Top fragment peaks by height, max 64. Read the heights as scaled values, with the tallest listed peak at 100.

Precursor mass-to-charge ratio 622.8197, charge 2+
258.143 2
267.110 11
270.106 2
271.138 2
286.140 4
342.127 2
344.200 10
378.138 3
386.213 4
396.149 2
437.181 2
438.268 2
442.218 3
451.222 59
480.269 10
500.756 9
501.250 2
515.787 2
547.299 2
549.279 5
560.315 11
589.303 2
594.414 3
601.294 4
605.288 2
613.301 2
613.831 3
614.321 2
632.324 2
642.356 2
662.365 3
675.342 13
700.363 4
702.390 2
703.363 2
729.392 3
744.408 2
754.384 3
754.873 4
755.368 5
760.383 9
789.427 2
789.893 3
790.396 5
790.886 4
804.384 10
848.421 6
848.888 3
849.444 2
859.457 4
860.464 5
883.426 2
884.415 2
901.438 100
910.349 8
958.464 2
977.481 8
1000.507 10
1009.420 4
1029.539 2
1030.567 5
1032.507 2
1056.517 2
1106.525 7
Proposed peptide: MLVPEDGTQVR, 0.99
Molecular formula: C52H89N15O18S
Calculated mass: 1243.6231 Da
Precursor error: +1.4 ppm
Backbone bonds with an ion: 5 of 10
Protein: Sigma-54 dependent transcriptional regulator, Fis family (MXAN_5048, Q1D2C0)
Organism: Myxococcus xanthus
Order not shown by the fragments: M1-L2, G7-R11
Ions assigned:
258.143 2 n/a
267.110 11 n/a
270.106 2 n/a
271.138 2 n/a
286.140 4 n/a
342.127 2 internal PED
344.200 10 b3
378.138 3 n/a
386.213 4 n/a
396.149 2 n/a
437.181 2 n/a
438.268 2 n/a
442.218 3 y8-H2O^2
451.222 59 y8^2
480.269 10 n/a
500.756 9 y9^2
501.250 2 n/a
515.787 2 n/a
547.299 2 n/a
549.279 5 n/a
560.315 11 y5
589.303 2 n/a
594.414 3 n/a
601.294 4 n/a
605.288 2 n/a
613.301 2 n/a
613.831 3 n/a
614.321 2 n/a
632.324 2 n/a
642.356 2 n/a
662.365 3 n/a
675.342 13 y6
700.363 4 n/a
702.390 2 n/a
703.363 2 n/a
729.392 3 n/a
744.408 2 n/a
754.384 3 n/a
754.873 4 n/a
755.368 5 n/a
760.383 9 n/a
789.427 2 n/a
789.893 3 n/a
790.396 5 n/a
790.886 4 n/a
804.384 10 y7
848.421 6 n/a
848.888 3 n/a
849.444 2 n/a
859.457 4 n/a
860.464 5 n/a
883.426 2 y8-H2O
884.415 2 y8-NH3
901.438 100 y8
910.349 8 n/a
958.464 2 n/a
977.481 8 n/a
1000.507 10 y9
1009.420 4 n/a
1029.539 2 n/a
1030.567 5 n/a
1032.507 2 n/a
1056.517 2 n/a
1106.525 7 n/a

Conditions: Source species: Myxococcus xanthus DK 1622. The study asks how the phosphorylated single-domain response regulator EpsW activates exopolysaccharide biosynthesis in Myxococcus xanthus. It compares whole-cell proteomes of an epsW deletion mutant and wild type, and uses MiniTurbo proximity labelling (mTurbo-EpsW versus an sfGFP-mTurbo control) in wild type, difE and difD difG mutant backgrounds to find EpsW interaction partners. The peptides come from proteins digested with trypsin. Instrument: Orbitrap Exploris 480 (fragmentation by HCD).